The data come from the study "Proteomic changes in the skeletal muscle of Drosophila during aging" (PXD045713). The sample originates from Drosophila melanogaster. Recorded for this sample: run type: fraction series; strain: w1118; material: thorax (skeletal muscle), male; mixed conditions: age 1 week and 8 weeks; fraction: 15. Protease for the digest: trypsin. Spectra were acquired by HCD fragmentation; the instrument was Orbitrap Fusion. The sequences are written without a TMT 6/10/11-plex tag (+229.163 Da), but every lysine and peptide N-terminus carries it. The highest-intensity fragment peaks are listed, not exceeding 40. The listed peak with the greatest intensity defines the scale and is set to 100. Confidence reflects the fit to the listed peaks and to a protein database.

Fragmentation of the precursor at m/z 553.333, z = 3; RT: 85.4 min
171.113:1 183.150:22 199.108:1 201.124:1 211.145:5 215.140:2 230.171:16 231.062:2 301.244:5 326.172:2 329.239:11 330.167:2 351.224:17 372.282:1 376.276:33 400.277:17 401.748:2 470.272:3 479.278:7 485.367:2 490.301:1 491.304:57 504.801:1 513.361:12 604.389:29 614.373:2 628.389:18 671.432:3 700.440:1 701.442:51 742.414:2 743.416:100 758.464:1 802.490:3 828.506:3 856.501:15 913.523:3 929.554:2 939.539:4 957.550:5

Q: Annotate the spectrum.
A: 376.276 = y1, 491.304 = y2, 604.389 = y3, 701.442 = y4, 351.224 = y4 2+, 802.490 = y5, 401.748 = y5 2+, 329.239 = b1, 400.277 = b2, 513.361 = b3, 628.389 = b4, 743.416 = b5, 856.501 = b6, 957.550 = b7, 939.539 = b7-H2O, 301.244 = a1, 372.282 = a2, 485.367 = a3, 828.506 = a6, 929.554 = a7, 171.113 = int(TP-CO), 183.150 = int(PI-CO), 199.108 = int(TP), 211.145 = int(PI), 215.140 = int(IT), 231.062 = int(DD), 326.172 = int(PID), 330.167 = int(DIT), 230.171 = intact tag

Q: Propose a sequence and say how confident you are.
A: VAIDDITPIDK
Reliability: 99%
Next best: -

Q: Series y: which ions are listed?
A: y1, y2, y3, y4 and y5.

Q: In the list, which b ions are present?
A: b1, b2, b3, b4, b5, b6 and b7.

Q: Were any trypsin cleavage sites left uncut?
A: No site was missed.

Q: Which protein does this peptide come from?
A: GH15296p (Scp1, Q8MSI2), residues 134 to 144.